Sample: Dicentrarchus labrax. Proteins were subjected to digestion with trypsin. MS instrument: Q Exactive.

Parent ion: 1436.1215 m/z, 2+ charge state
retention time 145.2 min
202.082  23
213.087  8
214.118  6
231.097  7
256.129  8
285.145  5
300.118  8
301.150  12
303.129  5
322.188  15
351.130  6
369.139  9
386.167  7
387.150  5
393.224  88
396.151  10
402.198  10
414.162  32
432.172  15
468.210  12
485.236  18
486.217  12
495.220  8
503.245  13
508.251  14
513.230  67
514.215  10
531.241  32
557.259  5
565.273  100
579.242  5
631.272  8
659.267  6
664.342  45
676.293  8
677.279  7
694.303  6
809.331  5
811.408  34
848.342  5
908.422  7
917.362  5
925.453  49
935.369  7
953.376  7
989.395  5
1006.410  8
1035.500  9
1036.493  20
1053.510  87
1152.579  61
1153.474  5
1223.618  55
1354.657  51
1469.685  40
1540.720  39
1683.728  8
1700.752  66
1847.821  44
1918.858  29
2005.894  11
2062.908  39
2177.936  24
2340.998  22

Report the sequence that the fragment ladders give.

The 2+ precursor ion, m/z 1436.1215, has neutral mass 2870.228 Da.

Series: y; read from: C-terminus; start: water plus a proton (19.018):
y2 322.188: +303.170 = a gap consistent with F + R
y3 393.224: +71.036 = A
y4 508.251: +115.027 = D
y5 565.273: +57.022 = G
y6 664.342: +99.069 = V
y7 811.408: +147.066 = F
y8 925.453: +114.045 = N
y9 1053.510: +128.057 = Q
y10 1152.579: +99.069 = V
y11 1223.618: +71.039 = A
y12 1354.657: +131.039 = M
y13 1469.685: +115.028 = D
y14 1540.720: +71.035 = A
y15 1700.752: +160.032 = C(+57.02)
y16 1847.821: +147.069 = F
y17 1918.858: +71.037 = A
y18 2005.894: +87.036 = S
y19 2062.908: +57.014 = G
y20 2177.936: +115.028 = D
y21 2340.998: +163.062 = Y
Taking the last y ion from MH+ leaves 530.24 = a gap that this step does not resolve

Start at 1.007 (a proton) and follow the b series from the N-terminus:
b2 231.097: +230.090 = a gap consistent with E + T, or M + V
b4 432.172: +201.075 = a gap consistent with N + S
b5 531.241: +99.069 = V
b6 694.303: +163.062 = Y
b7 809.331: +115.028 = D
b9 953.376: +144.045 = a gap consistent with G + S

Result: [230.090 Da][201.075 Da]VYDGSAFC[+57.0215]ADMAVQNFVGDA[303.170 Da], incomplete where a mass is shown.

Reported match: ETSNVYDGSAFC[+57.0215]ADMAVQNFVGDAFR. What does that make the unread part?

- ET: calculated 230.090, observed 230.090
- SN: calculated 201.075, observed 201.075
- FR: calculated 303.170, observed 303.170
The whole peptide comes to 2870.228 Da, against 2870.228 measured.

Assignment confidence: firm, 99%
Peak identities:
m/z 202.082: SN internal
m/z 213.087: b2-H2O
m/z 214.118: NV internal
m/z 231.097: b2
m/z 300.118: b3-H2O
m/z 301.150: SNV internal
m/z 303.129: TSN internal
m/z 322.188: y2
m/z 393.224: y3
m/z 402.198: TSNV internal
m/z 414.162: b4-H2O
m/z 432.172: b4
m/z 503.245: a5
m/z 508.251: y4
m/z 513.230: b5-H2O
m/z 514.215: b5-NH3
m/z 531.241: b5
m/z 565.273: y5
m/z 664.342: y6
m/z 676.293: b6-H2O
m/z 677.279: b6-NH3
m/z 694.303: b6
m/z 809.331: b7
m/z 811.408: y7
m/z 848.342: b8-H2O
m/z 908.422: y8-NH3
m/z 925.453: y8
m/z 935.369: b9-H2O
m/z 953.376: b9
m/z 1006.410: b10-H2O
m/z 1035.500: y9-H2O
m/z 1036.493: y9-NH3
m/z 1053.510: y9
m/z 1152.579: y10
m/z 1153.474: b11-H2O
m/z 1223.618: y11
m/z 1354.657: y12
m/z 1469.685: y13
m/z 1540.720: y14
m/z 1683.728: y15-NH3
m/z 1700.752: y15
m/z 1847.821: y16
m/z 1918.858: y17
m/z 2005.894: y18
m/z 2062.908: y19
m/z 2177.936: y20
m/z 2340.998: y21